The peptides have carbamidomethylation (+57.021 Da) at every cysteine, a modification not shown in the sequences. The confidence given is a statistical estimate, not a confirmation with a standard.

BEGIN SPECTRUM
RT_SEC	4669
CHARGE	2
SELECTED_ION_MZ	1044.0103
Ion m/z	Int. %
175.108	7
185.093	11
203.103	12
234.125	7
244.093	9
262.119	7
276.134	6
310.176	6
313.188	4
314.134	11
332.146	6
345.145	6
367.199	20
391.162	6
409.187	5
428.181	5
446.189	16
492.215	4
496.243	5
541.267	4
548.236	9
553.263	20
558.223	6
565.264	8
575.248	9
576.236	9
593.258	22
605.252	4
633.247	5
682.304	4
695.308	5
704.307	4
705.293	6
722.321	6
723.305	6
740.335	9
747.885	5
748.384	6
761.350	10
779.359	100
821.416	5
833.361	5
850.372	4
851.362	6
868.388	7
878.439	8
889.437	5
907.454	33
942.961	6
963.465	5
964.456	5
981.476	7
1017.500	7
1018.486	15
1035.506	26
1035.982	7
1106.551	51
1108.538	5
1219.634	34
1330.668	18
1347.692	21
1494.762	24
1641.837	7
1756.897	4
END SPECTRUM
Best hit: TTENFFQLAQKPEGEGYK - 0.99
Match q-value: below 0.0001 | Order not shown by the fragments: Y17-K18
Ion assignments:
ion	m/z
y_7+	779.359
y_10+	1106.551
y_11+	1219.634
y_8+	907.454
y_9+	1035.506
y_13+	1494.762
b_5+	593.258
y_12+	1347.692
y_3+	367.199
y_5+	553.263
y_12-NH3+	1330.668
b_4+	446.189
y_9-NH3+	1018.486
b_2+	203.103
b_2-H2O+	185.093
b_3-H2O+	314.134
y_7-H2O+	761.350
b_5-NH3+	576.236
b_5-H2O+	575.248
int(EN)	244.093
a_5+	565.264
y_15++	878.439
a_2+	175.108
int(NF)	262.119
b_8+	981.476
y_14+	1641.837
b_7+	868.388
y_9-H2O+	1017.500
int(NF-CO)	234.125
b_6-H2O+	722.321
y_2+	310.176
int(FQ)	276.134
b_6-NH3+	723.305
b_7-NH3+	851.362
y_16++	942.961
b_3+	332.146
int(ENF)	391.162
y_13++ M+1	748.384
y_13++	747.885
y_14++	821.416
int(NFF)	409.187
b_4-H2O+	428.181
y_4+	496.243
b_8-H2O+	963.465
y_6+	682.304
int(QLA)	313.188
b_7-H2O+	850.372

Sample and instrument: Organism of origin: Bombyx mori. Sample conditions: material: whole animal; time: pupa, day 3 post-pupation; stage: pupa. The proteins were cleaved with trypsin. Fragmentation was carried out by HCD, with Orbitrap Exploris 480 as the instrument.